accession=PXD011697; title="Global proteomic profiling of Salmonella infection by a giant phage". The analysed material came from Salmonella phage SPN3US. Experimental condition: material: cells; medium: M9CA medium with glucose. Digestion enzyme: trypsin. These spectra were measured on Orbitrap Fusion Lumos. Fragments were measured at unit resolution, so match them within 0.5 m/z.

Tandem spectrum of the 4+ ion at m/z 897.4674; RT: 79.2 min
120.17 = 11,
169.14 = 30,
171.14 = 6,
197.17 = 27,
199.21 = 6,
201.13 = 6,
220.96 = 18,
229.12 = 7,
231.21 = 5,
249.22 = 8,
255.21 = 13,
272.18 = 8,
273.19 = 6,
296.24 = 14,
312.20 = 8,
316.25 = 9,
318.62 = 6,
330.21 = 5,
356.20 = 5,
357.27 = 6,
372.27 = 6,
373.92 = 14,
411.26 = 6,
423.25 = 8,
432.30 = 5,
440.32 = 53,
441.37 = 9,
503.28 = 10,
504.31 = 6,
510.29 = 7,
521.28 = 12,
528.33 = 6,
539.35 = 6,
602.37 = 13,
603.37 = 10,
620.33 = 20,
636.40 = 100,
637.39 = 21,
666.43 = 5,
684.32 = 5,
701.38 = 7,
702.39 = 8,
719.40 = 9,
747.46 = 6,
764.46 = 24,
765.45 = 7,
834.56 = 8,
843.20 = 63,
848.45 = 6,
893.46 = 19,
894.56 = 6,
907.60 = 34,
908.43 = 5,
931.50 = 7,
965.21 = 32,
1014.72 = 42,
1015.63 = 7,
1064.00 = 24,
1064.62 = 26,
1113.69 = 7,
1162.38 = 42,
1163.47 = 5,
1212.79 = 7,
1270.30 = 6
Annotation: y6+ (636.40), y15++ (843.20), y4+ (440.32), y18++ (1014.72), y21++ (1162.38), y16++ (907.60), y17++ (965.21), y19++ (1064.00), y7+ (764.46), y6+ 13C (637.39), b6+ (620.33), y8+ (893.46), b6-H2O+ (602.37), y2-NH3+ (255.21), b5+ (521.28), imm F (120.17), b5-H2O+ (503.28), b7+ (719.40), y4+ 13C (441.37), y2+ (272.18), b7-NH3+ (702.39), b2+ (249.22), y4-NH3+ (423.25), y7+ 13C (765.45), y22++ (1212.79), b7-H2O+ (701.38), b9-H2O+ (931.50), y5+ (539.35), y23++ (1270.30), y7-NH3+ (747.46), b8+ (848.45), y8+ 13C (894.56), y6++ (318.62), b2-H2O+ (231.21), b4-H2O+ (432.30)
Top candidate: FTNSAVVETVDTPVVVDEPRPVENVEQPVPAPR - 0.99
Theoretical neutral mass: 3585.8315 Da; Precursor mass error: +2.5 ppm; Share of listed intensity explained: 70%; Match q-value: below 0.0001; Precursor neutral mass: 3585.840 Da; Residues the ladder does not order: F1-T2, N3-A5, T9-V10, P13-V14, P19-V25, P30-A31, P32-R33